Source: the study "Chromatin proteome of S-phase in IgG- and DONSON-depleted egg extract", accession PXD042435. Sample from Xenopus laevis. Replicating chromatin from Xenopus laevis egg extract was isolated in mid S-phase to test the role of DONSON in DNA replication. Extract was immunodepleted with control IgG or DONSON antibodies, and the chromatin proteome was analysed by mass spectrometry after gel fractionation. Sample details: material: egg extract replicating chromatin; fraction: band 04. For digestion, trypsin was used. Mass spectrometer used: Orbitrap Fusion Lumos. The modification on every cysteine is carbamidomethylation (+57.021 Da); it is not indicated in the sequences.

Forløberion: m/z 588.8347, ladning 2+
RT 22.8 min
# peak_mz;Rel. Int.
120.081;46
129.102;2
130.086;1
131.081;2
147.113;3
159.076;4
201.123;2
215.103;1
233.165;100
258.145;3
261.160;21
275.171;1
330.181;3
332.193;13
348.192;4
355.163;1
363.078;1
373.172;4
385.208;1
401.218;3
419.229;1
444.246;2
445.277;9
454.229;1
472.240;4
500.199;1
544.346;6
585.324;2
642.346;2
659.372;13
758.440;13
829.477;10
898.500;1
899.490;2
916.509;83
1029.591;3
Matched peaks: 147.113: y1 +K | 275.171: y2 +Q | 332.193: y3 +G | 445.277: y4 +L | 544.346: y5 +V | 659.372: y6 +D | 758.440: y7 +V | 829.477: y8 +A | 916.509: y9 +S | 1029.591: y10 +I | 261.160: b2 +FI | 348.192: b3 +S | 419.229: b4 +A | 129.102: y1-H2O | 130.086: y1-NH3 | 258.145: y2-NH3 | 642.346: y6-NH3 | 898.500: y9-H2O | 899.490: y9-NH3 | 330.181: b3-H2O | 401.218: b4-H2O | 233.165: a2 | 131.081: SA-CO internal | 159.076: SA internal | 201.123: IS internal | 215.103: VD internal | 373.172: SAVD internal | 385.208: AVDV internal | 120.081: F immonium
Call: FISAVDVLGQK
How sure: 0.99
Mods: none | Monoisotopic mass: 1175.6550 Da | Error: -0.2 ppm | Share of listed intensity explained: 97% | Backbone bonds with an ion: 10 of 10